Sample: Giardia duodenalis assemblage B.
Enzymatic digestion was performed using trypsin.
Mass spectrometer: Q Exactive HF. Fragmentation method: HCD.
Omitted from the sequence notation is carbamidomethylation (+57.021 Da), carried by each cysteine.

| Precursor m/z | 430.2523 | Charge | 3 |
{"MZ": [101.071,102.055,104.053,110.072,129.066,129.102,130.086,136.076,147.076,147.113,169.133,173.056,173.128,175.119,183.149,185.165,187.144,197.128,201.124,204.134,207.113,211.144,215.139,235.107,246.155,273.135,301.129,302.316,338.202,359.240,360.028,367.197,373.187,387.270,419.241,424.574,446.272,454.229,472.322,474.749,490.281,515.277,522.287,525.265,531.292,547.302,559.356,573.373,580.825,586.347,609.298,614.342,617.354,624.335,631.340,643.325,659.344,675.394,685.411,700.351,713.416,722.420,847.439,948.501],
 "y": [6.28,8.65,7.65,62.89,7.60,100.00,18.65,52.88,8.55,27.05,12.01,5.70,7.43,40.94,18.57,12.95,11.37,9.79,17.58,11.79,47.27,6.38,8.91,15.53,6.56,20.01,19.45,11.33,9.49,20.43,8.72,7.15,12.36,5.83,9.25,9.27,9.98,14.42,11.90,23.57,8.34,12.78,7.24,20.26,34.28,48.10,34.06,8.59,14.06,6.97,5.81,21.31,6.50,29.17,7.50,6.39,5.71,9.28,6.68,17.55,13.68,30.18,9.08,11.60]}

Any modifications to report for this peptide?
Nope.

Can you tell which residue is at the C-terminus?
R = arginine.

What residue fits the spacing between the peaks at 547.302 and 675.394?
Taking the difference yields 128.092, in agreement with lysine (K), residue mass 128.095.

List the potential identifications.
KVLTGDKGAMLR (0.99)

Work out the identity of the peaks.
104.053: M immonium, 175.119: y1, 211.144: b2-NH3, 338.202: y6(2+), 373.187: internal GAML, 419.241: y3, 424.574: precursor-NH3(3+), 474.749: y9(2+), 490.281: y4, 522.287: y10-H2O(2+), 531.292: y10(2+), 547.302: y5, 580.825: y11(2+), 614.342: b6, 675.394: y6, 847.439: y8, 948.501: y9
Probably mixed in: AYVASYGK, 2+, precursor 429.72. Ions: 147.113: y1, 204.134: y2, 235.107: b2, 367.197: y3, 454.229: y4, 525.265: y5, 624.335: y6